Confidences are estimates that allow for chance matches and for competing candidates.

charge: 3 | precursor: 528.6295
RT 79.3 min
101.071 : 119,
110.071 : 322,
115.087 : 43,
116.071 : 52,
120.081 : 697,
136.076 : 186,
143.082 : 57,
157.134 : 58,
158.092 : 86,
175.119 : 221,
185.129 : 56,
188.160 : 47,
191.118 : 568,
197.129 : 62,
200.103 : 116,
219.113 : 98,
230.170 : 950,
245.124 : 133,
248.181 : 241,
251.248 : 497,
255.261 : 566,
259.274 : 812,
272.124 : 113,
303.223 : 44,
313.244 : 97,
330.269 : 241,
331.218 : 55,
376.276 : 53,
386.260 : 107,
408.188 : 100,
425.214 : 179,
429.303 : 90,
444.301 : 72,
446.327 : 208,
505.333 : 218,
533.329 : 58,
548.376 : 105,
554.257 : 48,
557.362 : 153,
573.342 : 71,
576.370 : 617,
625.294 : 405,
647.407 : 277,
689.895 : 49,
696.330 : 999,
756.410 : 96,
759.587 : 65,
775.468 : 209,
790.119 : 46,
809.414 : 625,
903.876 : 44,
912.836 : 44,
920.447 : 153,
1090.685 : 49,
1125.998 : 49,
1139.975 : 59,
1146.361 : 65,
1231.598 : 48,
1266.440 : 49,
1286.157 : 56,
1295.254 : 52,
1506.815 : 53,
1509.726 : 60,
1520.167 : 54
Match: AFK(tmt)AQIAAEYSR
P(correct): 99%
Calculated monoisotopic mass: 1582.8670 Da
Mass error: -0.2 ppm
Source protein: Elongation factor 1-gamma (MGAL_10B038562, A0A8B6FH66)
Residues: 15-26
Neutral mass: 1582.867 Da
Order taken from the database: A1-F2, Y10-S11
Ion assignments: imm Q (101.07), int(AA-CO) (115.09), imm F (120.08), imm Y (136.08), int(AA) (143.08), int(IA-CO) (157.13), y1-NH3 (158.09), y1 (175.12), int(IA) (185.13), a2 (191.12), int(AQ) (200.10), b2 (219.11), whole tag (230.17), y2-NH3 (245.12), int(AAE) (272.12), y3-NH3 (408.19), y3 (425.21), int(K(tmt)A) (429.30), int(FK(tmt)) (505.33), a3 (548.38), y4 (554.26), int(K(tmt)AQ) (557.36), b3 (576.37), y5 (625.29), b4 (647.41), y6 (696.33), b5 (775.47), y7 (809.41), y8-NH3 (920.45)

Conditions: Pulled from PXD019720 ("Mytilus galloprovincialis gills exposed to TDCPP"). The sample analysed here came from Mytilus galloprovincialis. Experimental condition: run type: fraction series; material: gills; mixed conditions: control, solvent control (acetone) and TDCPP 10 µg/L at 7 and 28 days; extract: high pH reversed-phase peptide fraction; fraction: fraction 8. enzyme=trypsin. Spectra from LTQ Orbitrap Elite.